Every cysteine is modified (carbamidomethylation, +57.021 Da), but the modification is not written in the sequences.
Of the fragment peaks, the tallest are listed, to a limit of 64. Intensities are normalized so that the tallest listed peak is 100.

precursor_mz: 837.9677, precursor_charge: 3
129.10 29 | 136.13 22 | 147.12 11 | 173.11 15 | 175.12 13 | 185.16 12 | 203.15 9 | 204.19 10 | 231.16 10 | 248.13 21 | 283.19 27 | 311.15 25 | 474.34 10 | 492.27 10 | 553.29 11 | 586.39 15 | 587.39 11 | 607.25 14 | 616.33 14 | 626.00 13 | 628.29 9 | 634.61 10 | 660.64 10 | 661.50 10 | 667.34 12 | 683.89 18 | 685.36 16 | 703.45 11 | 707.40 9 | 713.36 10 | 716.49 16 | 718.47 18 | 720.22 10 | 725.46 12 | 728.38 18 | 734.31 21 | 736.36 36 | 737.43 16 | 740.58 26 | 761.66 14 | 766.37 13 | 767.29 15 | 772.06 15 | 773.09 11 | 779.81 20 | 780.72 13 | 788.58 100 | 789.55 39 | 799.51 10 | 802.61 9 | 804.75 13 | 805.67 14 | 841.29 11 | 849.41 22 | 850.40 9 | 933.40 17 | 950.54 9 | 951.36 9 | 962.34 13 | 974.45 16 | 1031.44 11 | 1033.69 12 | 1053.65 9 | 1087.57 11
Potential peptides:
* SDGVKESS[+79.9663]ES[+79.9663]TNT[+79.9663]TIEDEDTK (0.25)
* SDGVKESS[+79.9663]ES[+79.9663]T[+79.9663]NTTIEDEDTK (0.20)
* SDGVKESS[+79.9663]EST[+79.9663]NT[+79.9663]TIEDEDTK (0.15)
* SDGVKESSES[+79.9663]T[+79.9663]NT[+79.9663]TIEDEDTK (0.10)
Same sequence; the site is what is uncertain.
Measured neutral mass: 2510.881 Da
Matched peaks (best match): 147.12 = y1, 248.13 = y2, 492.27 = y4, 607.25 = y5, 736.36 = y6, 849.41 = y7, 950.54 = y8, 203.15 = b2, 616.33 = b6, 703.45 = b7, 634.61 = b11^2, 129.10 = y1-H2O, 231.16 = y2-NH3, 933.40 = y8-NH3, 185.16 = b2-H2O, 685.36 = b7-H2O, 175.12 = a2, 805.67 = p-H3PO4^3, 737.43 = y6 13C, 850.40 = y7 13C

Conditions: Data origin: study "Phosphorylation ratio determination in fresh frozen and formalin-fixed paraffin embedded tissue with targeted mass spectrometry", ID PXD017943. The specimen is from Homo sapiens. The sample: material: fresh frozen brain tissue; clinical group: normal brain. Recorded on Orbitrap Fusion Lumos. Low-resolution MS/MS; allow 0.5 m/z on fragment masses.